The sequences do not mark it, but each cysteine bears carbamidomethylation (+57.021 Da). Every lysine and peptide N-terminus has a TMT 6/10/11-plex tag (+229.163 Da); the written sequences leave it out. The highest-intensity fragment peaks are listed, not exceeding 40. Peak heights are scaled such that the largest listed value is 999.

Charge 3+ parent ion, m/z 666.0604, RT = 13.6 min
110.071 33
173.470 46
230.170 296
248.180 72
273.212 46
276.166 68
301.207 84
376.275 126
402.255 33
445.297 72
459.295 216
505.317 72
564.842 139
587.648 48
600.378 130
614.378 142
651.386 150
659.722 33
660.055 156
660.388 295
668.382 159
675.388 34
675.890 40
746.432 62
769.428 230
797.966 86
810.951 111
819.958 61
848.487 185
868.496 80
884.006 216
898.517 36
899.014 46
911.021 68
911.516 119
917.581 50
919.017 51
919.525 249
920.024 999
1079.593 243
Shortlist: {"ATGTKPNVTYEK": 0.99}
Calculated monoisotopic mass: 1995.1609 Da
Cleavages seen: 8 of 11
From protein: leucine--tRNA ligase (CTHT_0067600, G0SGU5)
Position in protein: 666-677
Precursor neutral mass: 1995.159 Da
Labelled peaks: intact tag 230.17; a1 273.21; b1 301.21; y1 376.28; b2 402.26; b5^2 459.30; y2 505.32; b7^2 564.84; b8^2 614.38; parent-H2O^3 660.06; parent-NH3^3 660.39; y3 668.38; b10^2 746.43; y4 769.43; y10^2 797.97; b11^2 810.95; y11^2 848.49; y5 868.50; b5 917.58; y7 1079.59

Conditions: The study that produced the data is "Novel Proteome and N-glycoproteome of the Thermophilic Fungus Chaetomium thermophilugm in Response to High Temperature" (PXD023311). The sample originates from Thermochaetoides thermophila. Enzyme: trypsin. Fragmentation was carried out by HCD, with Q Exactive Plus as the instrument.